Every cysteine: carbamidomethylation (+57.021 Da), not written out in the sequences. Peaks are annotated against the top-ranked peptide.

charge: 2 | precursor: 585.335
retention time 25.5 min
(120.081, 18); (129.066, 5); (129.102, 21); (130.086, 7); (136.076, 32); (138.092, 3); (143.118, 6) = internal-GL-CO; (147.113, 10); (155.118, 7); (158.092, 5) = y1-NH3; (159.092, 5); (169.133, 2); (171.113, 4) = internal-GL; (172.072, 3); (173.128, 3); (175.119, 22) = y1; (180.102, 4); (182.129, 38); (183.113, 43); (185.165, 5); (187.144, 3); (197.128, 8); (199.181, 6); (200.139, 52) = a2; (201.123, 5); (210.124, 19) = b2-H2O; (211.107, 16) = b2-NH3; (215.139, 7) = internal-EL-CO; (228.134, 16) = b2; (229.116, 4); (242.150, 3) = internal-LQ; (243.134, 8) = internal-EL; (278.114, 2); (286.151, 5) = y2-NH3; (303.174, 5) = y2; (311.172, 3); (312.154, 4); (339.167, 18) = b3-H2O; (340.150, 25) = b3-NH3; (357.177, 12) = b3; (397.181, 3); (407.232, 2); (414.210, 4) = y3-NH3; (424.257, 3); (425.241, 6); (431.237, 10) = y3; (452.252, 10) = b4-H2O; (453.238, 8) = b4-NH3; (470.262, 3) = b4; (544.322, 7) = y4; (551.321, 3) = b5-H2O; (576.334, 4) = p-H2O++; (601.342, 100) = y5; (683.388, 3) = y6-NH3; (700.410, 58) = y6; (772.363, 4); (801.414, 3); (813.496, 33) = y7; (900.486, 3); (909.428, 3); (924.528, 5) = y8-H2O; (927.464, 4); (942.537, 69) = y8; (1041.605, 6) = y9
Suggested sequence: QVELVGLQQR
Conf.: confident
Formula: C50H88N16O16; Share of listed intensity explained: 67%

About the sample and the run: The peptides result from digestion with trypsin. Instrument: Q Exactive HF, HCD.